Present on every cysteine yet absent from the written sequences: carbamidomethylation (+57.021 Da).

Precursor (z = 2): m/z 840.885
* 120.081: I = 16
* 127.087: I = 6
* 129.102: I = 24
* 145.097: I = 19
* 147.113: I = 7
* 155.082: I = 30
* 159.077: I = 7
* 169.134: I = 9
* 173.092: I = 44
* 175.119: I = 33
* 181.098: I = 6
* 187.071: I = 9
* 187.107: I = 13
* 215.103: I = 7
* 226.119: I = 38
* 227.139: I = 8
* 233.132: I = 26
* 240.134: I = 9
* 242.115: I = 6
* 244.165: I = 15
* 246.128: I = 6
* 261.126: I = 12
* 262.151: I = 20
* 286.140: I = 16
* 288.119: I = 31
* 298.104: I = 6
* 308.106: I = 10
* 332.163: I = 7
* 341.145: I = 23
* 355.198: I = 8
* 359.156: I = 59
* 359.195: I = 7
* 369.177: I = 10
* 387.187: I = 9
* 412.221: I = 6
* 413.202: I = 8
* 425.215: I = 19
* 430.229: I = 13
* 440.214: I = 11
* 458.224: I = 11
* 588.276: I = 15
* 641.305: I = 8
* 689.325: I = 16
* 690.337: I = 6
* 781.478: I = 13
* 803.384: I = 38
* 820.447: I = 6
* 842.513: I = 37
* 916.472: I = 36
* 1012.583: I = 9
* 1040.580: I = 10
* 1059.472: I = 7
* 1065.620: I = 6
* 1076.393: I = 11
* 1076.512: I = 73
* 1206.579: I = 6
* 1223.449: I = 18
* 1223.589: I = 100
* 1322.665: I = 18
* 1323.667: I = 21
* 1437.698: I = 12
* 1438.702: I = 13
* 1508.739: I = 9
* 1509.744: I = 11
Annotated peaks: 175.119 y1+; 262.151 y2+; 425.215 y3+; 588.276 y4+; 689.325 y5+; 173.092 b2+; 359.156 b4+; 458.224 b5+; 155.082 b2-H2O+; 226.119 b3-H2O+; 341.145 b4-H2O+; 440.214 b5-H2O+; 145.097 a2+; 430.229 a5+; 286.140 internal ADV; 288.119 internal TAD; 387.187 internal TADV; 120.081 F immonium
Candidates, best first:
  ATADVFCLNTYYSR: high, 99%
PTMs: only the fixed ones | Molecular formula: C74H109N19O24S | Protein match: Lactase/phlorizin hydrolase (LCT, P09848) | Neutral mass: 1679.755 Da | Residues whose order the peaks leave open: A1-T2, A3-D4, F6-N9

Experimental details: Origin (species): Homo sapiens. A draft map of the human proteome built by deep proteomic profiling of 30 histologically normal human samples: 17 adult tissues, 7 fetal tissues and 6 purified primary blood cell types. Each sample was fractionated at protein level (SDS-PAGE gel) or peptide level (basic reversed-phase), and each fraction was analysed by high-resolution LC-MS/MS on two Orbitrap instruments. Experimental condition: clinical group: histologically normal; time: fetal; material: gut; extract: basic reversed-phase peptide fractionation; method: basic reversed-phase fractionation, LTQ Orbitrap Elite; fraction: 15. Proteolysis was carried out with trypsin. These are HCD spectra.